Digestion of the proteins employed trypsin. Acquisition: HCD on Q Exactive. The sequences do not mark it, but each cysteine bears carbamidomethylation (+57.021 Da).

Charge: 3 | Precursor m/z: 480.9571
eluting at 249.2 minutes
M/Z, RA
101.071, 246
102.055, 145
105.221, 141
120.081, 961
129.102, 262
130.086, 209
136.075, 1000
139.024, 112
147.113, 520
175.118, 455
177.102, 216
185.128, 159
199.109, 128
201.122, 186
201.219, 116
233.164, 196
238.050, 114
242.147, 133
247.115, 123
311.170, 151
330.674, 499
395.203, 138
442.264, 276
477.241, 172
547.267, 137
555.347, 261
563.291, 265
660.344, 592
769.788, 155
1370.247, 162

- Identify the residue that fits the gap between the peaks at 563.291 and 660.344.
  Delta = 97.053; match: proline (P) (residue mass 97.053).

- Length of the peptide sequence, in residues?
  Length: 12 residues.

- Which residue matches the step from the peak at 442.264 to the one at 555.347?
  Subtraction gives 113.083, which matches the residue mass of leucine or isoleucine (L/I) (113.084).

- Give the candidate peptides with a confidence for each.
  ISQIIILPPYQR
Posterior probability: 99%

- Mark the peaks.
  175.12 -> y1 +R | 563.29 -> y4 +PYQ | 660.34 -> y5 +P | 330.67 -> y5 2+ | 201.12 -> b2 +IS | 442.26 -> b4 +QI | 555.35 -> b5 +I | 311.17 -> b3-H2O | 242.15 -> internal-QI | 101.07 -> imm. Q | 136.08 -> imm. Y

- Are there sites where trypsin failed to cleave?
  Zero.

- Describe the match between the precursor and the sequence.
  theoretical_mz=480.9573; error=-0.4 ppm.